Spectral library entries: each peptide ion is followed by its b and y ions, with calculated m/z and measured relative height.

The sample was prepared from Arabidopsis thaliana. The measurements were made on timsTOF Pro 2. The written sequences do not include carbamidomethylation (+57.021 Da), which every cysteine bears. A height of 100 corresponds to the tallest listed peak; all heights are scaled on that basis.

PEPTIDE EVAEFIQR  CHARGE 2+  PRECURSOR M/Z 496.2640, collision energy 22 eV
303.178	45	y_2
416.262	76	y_3
563.330	72	y_4
576.266	100	b_5
692.373	60	y_5
763.410	77	y_6

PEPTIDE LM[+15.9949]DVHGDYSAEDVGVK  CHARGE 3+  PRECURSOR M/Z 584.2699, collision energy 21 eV
475.222	64	b_4
517.298	100	y_5
646.341	82	y_6
717.378	78	y_7
745.842	89	y_14^2+
784.329	51	b_7
804.410	94	y_8
819.359	92	y_15^2+

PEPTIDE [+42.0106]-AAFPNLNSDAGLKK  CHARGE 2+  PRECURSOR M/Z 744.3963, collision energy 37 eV
332.160	100	b_3
516.350	45	y_5
718.409	80	y_7
832.452	42	y_8
1059.579	59	y_10
1156.632	55	y_11

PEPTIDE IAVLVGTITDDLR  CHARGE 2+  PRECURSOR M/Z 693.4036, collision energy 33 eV
284.197	40	b_3
397.281	43	b_4
496.349	50	b_5
553.371	47	b_6
619.305	82	y_5
654.419	59	b_7
732.389	40	y_6
833.436	35	y_7
890.458	100	y_8
989.526	41	y_9
1102.610	44	y_10
1201.679	48	y_11

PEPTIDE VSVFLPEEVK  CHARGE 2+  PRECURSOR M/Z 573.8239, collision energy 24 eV
433.245	90	b_4
546.329	51	b_5
601.319	70	y_5
714.403	62	y_6
861.472	100	y_7
960.540	58	y_8

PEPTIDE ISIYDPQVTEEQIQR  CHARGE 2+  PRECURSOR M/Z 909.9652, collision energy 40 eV
303.178	66	y_2
314.207	48	b_3
477.271	100	b_4
544.320	64	y_4
592.298	91	b_5
673.363	34	y_5
802.405	45	y_6
903.453	52	y_7
916.477	40	b_8
1002.521	49	y_8
1227.633	49	y_10
1505.723	13	y_12

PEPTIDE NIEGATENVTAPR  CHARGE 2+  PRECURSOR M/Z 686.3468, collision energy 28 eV
272.172	64	y_2
357.177	84	b_3
444.257	61	y_4
485.235	72	b_5
543.325	71	y_5
657.368	64	y_6
786.410	23	y_7
829.369	48	b_8
887.458	56	y_8
958.495	52	y_9
1015.517	57	y_10
1144.559	100	y_11

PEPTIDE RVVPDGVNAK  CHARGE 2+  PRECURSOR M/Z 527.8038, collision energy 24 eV
332.193	56	y_3
488.283	81	y_5
567.325	96	b_5
624.346	47	b_6
700.362	18	y_7
723.415	100	b_7
837.458	34	b_8
898.499	29	y_9
908.495	38	b_9

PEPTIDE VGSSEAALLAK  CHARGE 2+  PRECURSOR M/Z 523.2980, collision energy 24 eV
218.150	41	y_2
331.234	38	y_3
444.318	42	y_4
460.204	38	b_5
515.355	54	y_5
531.241	26	b_6
586.392	32	y_6
602.278	31	b_7
715.362	32	b_8
715.435	59	y_7
802.467	63	y_8
828.446	29	b_9
889.499	61	y_9
946.520	100	y_10

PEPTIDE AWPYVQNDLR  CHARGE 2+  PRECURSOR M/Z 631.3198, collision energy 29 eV
258.124	35	b_2
517.273	62	y_4
645.331	62	y_5
744.400	13	y_6
907.463	23	y_7
1004.516	100	y_8

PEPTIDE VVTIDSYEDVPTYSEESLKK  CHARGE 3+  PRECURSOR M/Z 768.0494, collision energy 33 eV
475.324	55	y_4
528.303	41	b_5
591.306	100	y_10^2+
604.366	29	y_5
615.335	5	b_6
762.875	32	y_13^2+
820.441	60	y_7
887.923	81	y_15^2+
945.436	13	y_16^2+
983.504	38	y_8
1052.502	52	y_18^2+
1084.552	68	y_9
1102.036	50	y_19^2+
1121.536	13	b_10
1181.605	33	y_10
1280.673	40	y_11
1687.806	18	y_14